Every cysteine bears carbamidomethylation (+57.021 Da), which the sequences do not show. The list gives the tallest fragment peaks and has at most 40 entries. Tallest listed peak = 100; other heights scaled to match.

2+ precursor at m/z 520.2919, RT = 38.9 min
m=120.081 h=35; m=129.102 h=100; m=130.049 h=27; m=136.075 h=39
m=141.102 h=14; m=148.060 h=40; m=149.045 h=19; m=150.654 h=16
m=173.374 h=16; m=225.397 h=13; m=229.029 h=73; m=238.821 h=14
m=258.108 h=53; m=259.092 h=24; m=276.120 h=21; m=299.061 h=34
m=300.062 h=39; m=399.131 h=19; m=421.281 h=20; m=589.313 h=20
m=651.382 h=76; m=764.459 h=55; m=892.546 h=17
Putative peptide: KTNPPLIQE, probability 90%
PTMs: none | Matched intensity: 40% | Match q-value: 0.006 | Protein match: Eukaryotic translation initiation factor 4 gamma 2 (EIF4G2, P78344) | Position in protein: 520-528 | Taxon: Homo sapiens | Residues the ladder does not order: K1-L6
Assignments: 130.049 [y1-H2O], 148.060 [y1], 258.108 [y2-H2O], 259.092 [y2-NH3], 276.120 [y2], 421.281 [PPLI internal], 651.382 [b6], 764.459 [b7]

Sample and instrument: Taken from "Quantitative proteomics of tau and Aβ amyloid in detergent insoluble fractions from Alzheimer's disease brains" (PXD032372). Material from Homo sapiens was analysed. Sample conditions: material: frontal cortex; clinical group: Alzheimer's disease. Digestion enzyme: Lys-N. Acquired on Orbitrap Eclipse with HCD.